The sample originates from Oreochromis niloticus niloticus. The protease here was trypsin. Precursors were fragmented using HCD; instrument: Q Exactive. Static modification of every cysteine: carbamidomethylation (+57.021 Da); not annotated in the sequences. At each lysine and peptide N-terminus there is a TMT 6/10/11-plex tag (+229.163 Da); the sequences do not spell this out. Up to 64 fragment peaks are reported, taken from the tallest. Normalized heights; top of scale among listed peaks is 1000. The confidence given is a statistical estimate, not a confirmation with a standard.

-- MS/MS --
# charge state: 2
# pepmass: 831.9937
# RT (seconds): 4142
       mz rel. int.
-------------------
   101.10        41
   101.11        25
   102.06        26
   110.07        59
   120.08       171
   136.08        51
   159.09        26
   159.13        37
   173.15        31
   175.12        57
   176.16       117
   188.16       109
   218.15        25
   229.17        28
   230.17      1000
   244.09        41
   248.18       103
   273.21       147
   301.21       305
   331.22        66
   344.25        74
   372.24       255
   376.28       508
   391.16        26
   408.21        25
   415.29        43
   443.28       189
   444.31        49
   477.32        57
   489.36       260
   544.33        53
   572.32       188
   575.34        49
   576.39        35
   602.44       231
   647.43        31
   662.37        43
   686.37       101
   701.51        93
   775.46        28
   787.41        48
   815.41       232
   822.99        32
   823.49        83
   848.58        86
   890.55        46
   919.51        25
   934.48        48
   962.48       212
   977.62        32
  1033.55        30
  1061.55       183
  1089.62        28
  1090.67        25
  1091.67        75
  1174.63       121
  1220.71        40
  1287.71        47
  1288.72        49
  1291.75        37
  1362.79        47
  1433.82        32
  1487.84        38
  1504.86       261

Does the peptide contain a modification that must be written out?
The answer is no.

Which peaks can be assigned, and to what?
intact tag (230.17), y1 (376.28), b1 (301.21), y2 (489.36), b2 (372.24), b6 (815.41), y3 (602.44), b7 (962.48), b3 (443.28), b4 (572.32), b8 (1061.55), imm. F (120.08), a1 (273.21), b9 (1174.63), b5 (686.37), y4 (701.51), y5 (848.58), precursor-NH3++ (823.49), y7 (1091.67), a2 (344.25), a4 (544.33), b10 isotope (1288.72), a6 (787.41), a7 (934.48), b10 (1287.71), y10 (1362.79), a3 (415.29), int. EN (244.09), y8 (1220.71), y9 (1291.75), y6 (977.62), precursor-H2O++ (822.99), a8 (1033.55), imm. E (102.06), int. NEF (391.16)

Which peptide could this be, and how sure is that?
1. AAAENEFVLLK - 99%